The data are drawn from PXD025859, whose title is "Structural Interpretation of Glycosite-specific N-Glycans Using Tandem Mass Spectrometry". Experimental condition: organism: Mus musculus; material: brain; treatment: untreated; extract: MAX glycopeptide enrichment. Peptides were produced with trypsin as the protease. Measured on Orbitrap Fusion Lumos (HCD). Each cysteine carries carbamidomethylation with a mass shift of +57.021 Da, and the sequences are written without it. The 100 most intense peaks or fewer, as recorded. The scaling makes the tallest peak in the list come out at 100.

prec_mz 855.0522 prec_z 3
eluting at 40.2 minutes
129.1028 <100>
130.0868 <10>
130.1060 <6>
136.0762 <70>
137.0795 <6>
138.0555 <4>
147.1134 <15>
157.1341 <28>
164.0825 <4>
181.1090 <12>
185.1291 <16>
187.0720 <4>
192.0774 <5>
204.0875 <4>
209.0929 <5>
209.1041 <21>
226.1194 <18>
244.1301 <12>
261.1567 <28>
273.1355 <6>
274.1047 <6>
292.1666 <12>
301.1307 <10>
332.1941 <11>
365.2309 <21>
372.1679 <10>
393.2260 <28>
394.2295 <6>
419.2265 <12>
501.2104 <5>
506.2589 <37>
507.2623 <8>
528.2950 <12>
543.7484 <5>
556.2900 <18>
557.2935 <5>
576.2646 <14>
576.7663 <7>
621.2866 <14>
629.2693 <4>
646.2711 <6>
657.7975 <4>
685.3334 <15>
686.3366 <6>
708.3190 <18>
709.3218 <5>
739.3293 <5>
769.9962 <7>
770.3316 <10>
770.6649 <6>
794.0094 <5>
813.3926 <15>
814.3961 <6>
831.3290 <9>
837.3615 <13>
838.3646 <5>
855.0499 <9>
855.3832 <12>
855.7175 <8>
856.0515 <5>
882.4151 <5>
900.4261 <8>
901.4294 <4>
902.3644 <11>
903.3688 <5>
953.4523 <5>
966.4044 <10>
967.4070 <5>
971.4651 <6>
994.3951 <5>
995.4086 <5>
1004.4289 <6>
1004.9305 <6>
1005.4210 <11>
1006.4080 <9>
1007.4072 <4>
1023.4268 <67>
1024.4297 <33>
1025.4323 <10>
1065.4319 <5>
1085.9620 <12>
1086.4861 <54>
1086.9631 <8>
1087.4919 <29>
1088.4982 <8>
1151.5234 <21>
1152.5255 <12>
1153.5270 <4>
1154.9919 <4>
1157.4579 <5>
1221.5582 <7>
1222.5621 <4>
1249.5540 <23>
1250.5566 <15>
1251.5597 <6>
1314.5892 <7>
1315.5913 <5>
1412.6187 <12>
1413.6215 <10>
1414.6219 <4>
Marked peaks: 147.1134: y1 | 261.1567: y2 | 332.1941: y3 | 419.2265: y4 | 506.2589: y5 | 621.2866: y6 | 708.3190: y7 | 837.3615: y8 | 966.4044: y9 | 1023.4268: y10 | 1151.5234: y11 | 576.2646: y11 2+ | 1314.5892: y12 | 657.7975: y12 2+ | 739.3293: y13 2+ | 1004.4289: y18 2+ | 1085.9620: y19 2+ | 769.9962: y20 3+ | 185.1291: b2 | 393.2260: b4 | 556.2900: b5 | 685.3334: b6 | 813.3926: b7 | 900.4261: b8 | 971.4651: b9 | 1086.4861: b10 | 543.7484: b10 2+ | 1249.5540: b11 | 1412.6187: b12 | 129.1028: y1-H2O | 130.0868: y1-NH3 | 244.1301: y2-NH3 | 1005.4210: y10-H2O | 1006.4080: y10-NH3 | 882.4151: b8-H2O | 953.4523: b9-H2O | 157.1341: a2 | 365.2309: a4 | 528.2950: a5 | 1221.5582: a11 | 855.0499: parent 3+ | 181.1090: int. AH-CO | 187.0720: int. AD | 209.1041: int. AH | 273.1355: int. HY-CO | 274.1047: int. SAD | 292.1666: int. YK | 301.1307: int. HY | 372.1679: int. AHY | 501.2104: int. AHYE | 136.0762: Imm-Y | 130.1060: y1-H2O isotope | 137.0795: Imm-Y isotope | 394.2295: b4 isotope | 507.2623: y5 isotope | 557.2935: b5 isotope | 576.7663: y11 2+ isotope | 686.3366: b6 isotope | 709.3218: y7 isotope | 770.3316: y20 3+ isotope | 770.6649: y20 3+ 2nd isotope | 814.3961: b7 isotope | 838.3646: y8 isotope | 855.3832: parent 3+ isotope | 855.7175: parent 3+ 2nd isotope | 856.0515: parent 3+ 3rd isotope | 901.4294: b8 isotope | 967.4070: y9 isotope | 1004.9305: y18 2+ isotope | 1007.4072: y10-NH3 isotope | 1024.4297: y10 isotope | 1025.4323: y10 2nd isotope | 1087.4919: b10 isotope | 1088.4982: b10 2nd isotope | 1152.5255: y11 isotope | 1153.5270: y11 2nd isotope | 1222.5621: a11 isotope | 1250.5566: b11 isotope | 1251.5597: b11 2nd isotope | 1315.5913: y12 isotope | 1413.6215: b12 isotope | 1414.6219: b12 2nd isotope
Plausible peptides:
  AIAHYEQSADYYKGEESN(+0.98)SSANK	0.99
Modifications: deamidation on N18
Intensity explained: 91%
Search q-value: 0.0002